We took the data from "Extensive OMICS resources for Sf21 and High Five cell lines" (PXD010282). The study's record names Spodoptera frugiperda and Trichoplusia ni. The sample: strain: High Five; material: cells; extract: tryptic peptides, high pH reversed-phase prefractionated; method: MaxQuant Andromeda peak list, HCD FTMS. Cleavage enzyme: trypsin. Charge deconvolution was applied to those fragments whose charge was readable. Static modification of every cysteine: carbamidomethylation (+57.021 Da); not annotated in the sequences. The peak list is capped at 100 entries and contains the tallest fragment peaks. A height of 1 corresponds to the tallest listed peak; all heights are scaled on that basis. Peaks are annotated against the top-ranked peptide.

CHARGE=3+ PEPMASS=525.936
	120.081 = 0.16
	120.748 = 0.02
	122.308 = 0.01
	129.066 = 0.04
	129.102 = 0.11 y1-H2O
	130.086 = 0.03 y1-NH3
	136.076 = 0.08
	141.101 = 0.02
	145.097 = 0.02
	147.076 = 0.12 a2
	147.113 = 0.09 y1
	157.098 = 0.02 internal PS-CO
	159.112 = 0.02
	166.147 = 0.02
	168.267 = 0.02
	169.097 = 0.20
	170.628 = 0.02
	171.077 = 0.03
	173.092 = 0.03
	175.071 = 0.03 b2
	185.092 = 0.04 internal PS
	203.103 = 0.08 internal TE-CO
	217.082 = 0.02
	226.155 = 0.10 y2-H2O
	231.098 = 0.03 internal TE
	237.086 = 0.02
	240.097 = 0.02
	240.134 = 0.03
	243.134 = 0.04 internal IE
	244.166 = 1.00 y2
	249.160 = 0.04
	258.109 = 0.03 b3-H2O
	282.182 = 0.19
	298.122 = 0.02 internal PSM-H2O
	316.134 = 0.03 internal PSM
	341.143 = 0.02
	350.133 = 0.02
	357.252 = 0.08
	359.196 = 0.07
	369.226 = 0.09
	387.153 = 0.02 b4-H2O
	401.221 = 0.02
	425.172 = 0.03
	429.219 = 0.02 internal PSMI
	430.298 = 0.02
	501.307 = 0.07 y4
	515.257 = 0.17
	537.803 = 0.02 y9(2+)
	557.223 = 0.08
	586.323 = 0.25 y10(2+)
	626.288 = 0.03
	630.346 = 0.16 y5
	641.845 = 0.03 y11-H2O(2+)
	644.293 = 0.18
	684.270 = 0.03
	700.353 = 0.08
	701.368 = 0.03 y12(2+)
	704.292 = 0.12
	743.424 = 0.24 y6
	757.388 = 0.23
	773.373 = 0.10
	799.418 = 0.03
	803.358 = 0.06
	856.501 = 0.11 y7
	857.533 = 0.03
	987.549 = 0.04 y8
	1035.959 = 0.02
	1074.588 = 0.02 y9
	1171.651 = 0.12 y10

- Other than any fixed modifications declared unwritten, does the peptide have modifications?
  No, none.

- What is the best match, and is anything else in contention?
  SSTEPSMIIEEKPK - almost certain, 99%

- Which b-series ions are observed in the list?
  b2.

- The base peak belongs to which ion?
  The annotation at m/z 244.166 is y2, which stands for the last 2 residues (PK), charge 1+.

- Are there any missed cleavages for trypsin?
  No missed sites.